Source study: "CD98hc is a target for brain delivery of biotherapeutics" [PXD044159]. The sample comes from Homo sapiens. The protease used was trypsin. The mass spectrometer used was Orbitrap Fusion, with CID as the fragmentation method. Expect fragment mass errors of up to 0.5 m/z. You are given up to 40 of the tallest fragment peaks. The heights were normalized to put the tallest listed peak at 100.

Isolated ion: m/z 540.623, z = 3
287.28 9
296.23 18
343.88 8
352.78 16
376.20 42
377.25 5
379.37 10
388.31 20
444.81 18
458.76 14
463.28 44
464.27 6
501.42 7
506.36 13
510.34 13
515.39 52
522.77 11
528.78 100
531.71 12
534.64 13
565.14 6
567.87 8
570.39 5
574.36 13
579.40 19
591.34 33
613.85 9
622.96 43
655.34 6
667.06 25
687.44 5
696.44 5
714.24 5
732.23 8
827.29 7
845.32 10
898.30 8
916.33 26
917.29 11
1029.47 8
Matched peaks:
376.20: y1
463.28: y2
591.34: y3
296.23: y3++
352.78: y4++
388.31: y5++
444.81: y6++
510.34: y7++
696.44: y10++
732.23: b6
845.32: b7
916.33: b8
458.76: b8++
1029.47: b9
515.39: b9++
579.40: b10++
622.96: b11++
501.42: y7-H2O++
714.24: b6-H2O
827.29: b7-H2O
506.36: b9-H2O++
570.39: b10-H2O++
613.85: b11-H2O++
574.36: y8++ or y3-NH3
534.64: precursor-H2O+++
377.25: y1 isotope
464.27: y2 isotope
917.29: b8 isotope
Ranked matches:
1. EVDEQMLAIQSK(tmt) (prob. 99%)
Modifications: a TMT 6/10/11-plex tag on K12; Formula: C66[13C]4H119N16[15N]O24S; Monoisotopic mass: 1618.8439 Da; Intensity explained: 70%; Backbone bonds with an ion: 8 of 11; Precursor neutral mass: 1618.847 Da